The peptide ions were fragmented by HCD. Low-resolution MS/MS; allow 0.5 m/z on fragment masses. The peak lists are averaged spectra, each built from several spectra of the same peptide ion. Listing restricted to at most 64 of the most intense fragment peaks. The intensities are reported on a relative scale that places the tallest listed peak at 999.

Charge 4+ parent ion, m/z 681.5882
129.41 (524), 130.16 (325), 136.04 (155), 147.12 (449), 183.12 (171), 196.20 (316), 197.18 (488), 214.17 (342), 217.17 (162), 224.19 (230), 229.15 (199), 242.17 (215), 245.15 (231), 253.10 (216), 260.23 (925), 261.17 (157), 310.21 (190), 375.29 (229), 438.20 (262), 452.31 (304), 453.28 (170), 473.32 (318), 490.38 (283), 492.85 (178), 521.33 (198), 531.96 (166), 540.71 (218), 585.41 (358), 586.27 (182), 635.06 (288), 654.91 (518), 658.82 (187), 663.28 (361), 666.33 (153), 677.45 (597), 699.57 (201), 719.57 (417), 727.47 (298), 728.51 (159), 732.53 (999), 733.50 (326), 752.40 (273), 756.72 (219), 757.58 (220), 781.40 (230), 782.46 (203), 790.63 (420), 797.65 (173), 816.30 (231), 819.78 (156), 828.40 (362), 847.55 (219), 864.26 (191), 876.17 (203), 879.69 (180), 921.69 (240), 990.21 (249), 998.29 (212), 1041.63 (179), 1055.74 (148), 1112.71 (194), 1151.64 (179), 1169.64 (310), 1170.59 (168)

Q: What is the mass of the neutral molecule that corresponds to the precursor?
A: From (m/z − 1.00728) × 4 we get 2722.324 Da.

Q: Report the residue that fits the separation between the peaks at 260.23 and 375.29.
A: For a gap of 115.06, the match is aspartate (D), with residue mass 115.03.

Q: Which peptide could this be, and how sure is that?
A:
  QLLDFQHDTIDEVGAGHDPFIDLK (99%)

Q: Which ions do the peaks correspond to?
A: {"130.16": "y1-NH3", "147.12": "y1", "214.17": "a2", "224.19": "b2-H2O", "242.17": "b2", "260.23": "y2", "375.29": "y3", "452.31": "b4-H2O", "492.85": "y8^2", "521.33": "y9^2", "585.41": "y11^2", "635.06": "y12^2", "677.45": "parent-H2O^4", "699.57": "y13^2", "719.57": "b12-H2O^2", "727.47": "b6-H2O", "732.53": "y6", "733.50": "y6+i", "752.40": "y20^3", "790.63": "y21^3", "797.65": "b14-H2O^2", "828.40": "y22^3", "847.55": "y7", "864.26": "y16^2", "921.69": "y17^2", "990.21": "y18^2", "1041.63": "y9", "1112.71": "y10", "1151.64": "y11-H2O", "1169.64": "y11", "1170.59": "y11+i"}

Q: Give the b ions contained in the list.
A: b2.

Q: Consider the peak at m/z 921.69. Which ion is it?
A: Assignment for m/z 921.69: y17^2, i.e. the last 17 residues (DTIDEVGAGHDPFIDLK), charge 2+.

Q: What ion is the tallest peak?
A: Peak at m/z 732.53, assigned y6: the last 6 residues (PFIDLK), charge 1+.